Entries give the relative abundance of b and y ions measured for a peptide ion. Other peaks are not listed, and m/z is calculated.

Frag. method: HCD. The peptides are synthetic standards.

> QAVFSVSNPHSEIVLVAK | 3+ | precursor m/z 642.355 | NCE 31
147.113 100 y1
200.103 47 b2
218.150 55 y2
299.171 42 b3
317.218 18 y3
429.768 1 y8^2
430.302 11 y4
446.240 4 b4
498.298 35 y9^2
534.267 5 b10^2
546.824 39 y10^2
603.846 9 y11^2
632.340 3 b6
647.362 36 y12^2
696.896 19 y13^2
740.412 31 y14^2
771.497 4 y7
813.946 34 y15^2
858.529 22 y8
863.480 20 y16^2
889.975 1 b17^2
995.588 15 y9
1067.527 4 b10
1092.641 24 y10
1206.684 4 y11
1293.716 10 y12
1479.817 5 y14

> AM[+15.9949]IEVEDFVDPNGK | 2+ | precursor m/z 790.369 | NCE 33
147.113 26 y1
204.134 5 y2
219.080 57 b2
332.164 65 b3
415.230 100 y4
461.206 96 b4
530.257 12 y5
776.394 16 y7
891.421 9 y8
1020.463 16 y9
1119.532 18 y10
1248.574 17 y11

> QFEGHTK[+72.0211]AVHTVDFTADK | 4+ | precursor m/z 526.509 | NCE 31
147.113 100 y1
167.092 11 y3^2
217.616 3 y4^2
262.140 54 y2
276.134 3 b2
300.132 8 b5^2
333.177 38 y3
348.664 1 y6^2
405.177 1 b3
434.225 24 y4
448.722 3 y8^2
468.577 5 y12^3
486.233 11 b8^2
508.248 30 b13^3
517.251 36 y9^2
547.946 11 y14^3
566.785 1 y10^2
566.953 36 y15^3
581.293 34 y5
602.304 8 y11^2
604.296 49 b10^2
609.967 25 y16^3
652.974 4 b17^3
658.990 6 y17^3
696.320 88 y6
700.305 5 b6
702.362 8 y12^2
752.886 27 y13^2
795.388 30 y7
821.415 3 y14^2
835.402 1 b14^2
849.926 1 y15^2
896.436 37 y8
914.447 2 y16^2
921.444 1 b16^2
1033.495 14 y9
1132.563 1 y10
1203.600 1 y11

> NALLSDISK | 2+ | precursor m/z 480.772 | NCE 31
147.113 13 y1
186.087 81 b2
234.145 34 y2
275.148 1 y5^2
299.171 46 b3
331.690 1 y6^2
347.229 20 y3
412.255 3 b4
423.750 1 y8^2
462.256 12 y4
499.287 1 b5
549.288 60 y5
662.372 100 y6
775.456 72 y7
846.493 9 y8

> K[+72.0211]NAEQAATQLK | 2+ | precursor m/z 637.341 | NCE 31
147.113 58 y1
260.197 100 y2
315.166 29 b2
322.156 4 b5^2
386.203 24 b3
388.255 8 y3
393.193 1 b7^2
443.717 1 b8^2
489.303 16 y4
515.246 9 b4
537.283 1 y10^2
560.340 19 y5
631.377 14 y6
714.342 4 b6
759.436 12 y7
886.427 5 b8
888.479 21 y8
959.516 26 y9
1014.485 16 b9
1073.559 10 y10

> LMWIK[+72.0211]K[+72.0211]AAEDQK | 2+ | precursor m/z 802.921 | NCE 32
147.113 100 y1
275.171 37 y2
390.198 43 y3
431.211 87 b3
431.219 87 y7^2
508.286 1 b7^2
519.241 37 y4
531.277 15 y8^2
587.819 1 y9^2
590.278 58 y5
661.315 66 y6
680.859 4 y10^2
746.379 2 y11^2
861.431 67 y7
1061.547 73 y8
1174.631 70 y9
1330.671 1 b10
1360.711 35 y10